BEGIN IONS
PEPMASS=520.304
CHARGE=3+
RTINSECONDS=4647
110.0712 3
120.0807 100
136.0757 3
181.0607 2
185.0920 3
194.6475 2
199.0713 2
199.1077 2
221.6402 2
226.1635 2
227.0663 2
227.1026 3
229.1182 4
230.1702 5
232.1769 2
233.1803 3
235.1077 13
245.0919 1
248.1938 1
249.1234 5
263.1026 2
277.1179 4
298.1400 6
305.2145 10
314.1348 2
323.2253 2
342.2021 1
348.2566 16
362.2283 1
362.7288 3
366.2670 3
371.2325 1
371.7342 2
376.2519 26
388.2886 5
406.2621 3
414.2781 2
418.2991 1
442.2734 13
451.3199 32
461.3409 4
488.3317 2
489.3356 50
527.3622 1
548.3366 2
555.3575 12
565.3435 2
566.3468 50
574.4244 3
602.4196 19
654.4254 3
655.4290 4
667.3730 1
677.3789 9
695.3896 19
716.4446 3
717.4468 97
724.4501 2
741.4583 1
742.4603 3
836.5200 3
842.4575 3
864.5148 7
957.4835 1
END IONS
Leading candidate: (tmtpro)-ALLDFEDK(tmtpro)
Estimated confidence: 99%
Chemical formula: C59[13C]14H117N11[15N]4O21
Calculated monoisotopic mass: 1557.8900 Da
Matched intensity: 81%
Source protein: Major vault protein (Mvp, Q62667)
Measured neutral mass: 1557.890 Da
Ion assignments: 120.08 = immonium F | 226.16 = y1++ | 229.12 = internal-LD | 235.11 = internal-DF-CO | 249.12 = internal-FE-CO | 263.10 = internal-DF | 277.12 = internal-FE | 305.21 = intact tag | 342.20 = internal-LLD | 348.26 = a1 | 376.25 = b1 | 451.32 = y1 | 461.34 = a2 | 489.34 = b2 | 548.34 = y2-H2O | 566.35 = y2 | 574.42 = a3 | 602.42 = b3 | 677.38 = y3-H2O | 695.39 = y3 | 717.45 = b4 | 836.52 = a5 | 842.46 = y4 | 864.51 = b5 | 957.48 = y5

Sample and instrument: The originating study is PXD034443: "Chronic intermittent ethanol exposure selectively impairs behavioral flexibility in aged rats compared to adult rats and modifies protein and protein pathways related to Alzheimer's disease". The biological source of the sample is Rattus norvegicus. Sample conditions: material: hippocampus; time: aged (70 weeks old at start); tmt mix: ethanol gavage and water gavage rats; fraction: 3. enzyme=trypsin. Recorded on Q Exactive HF.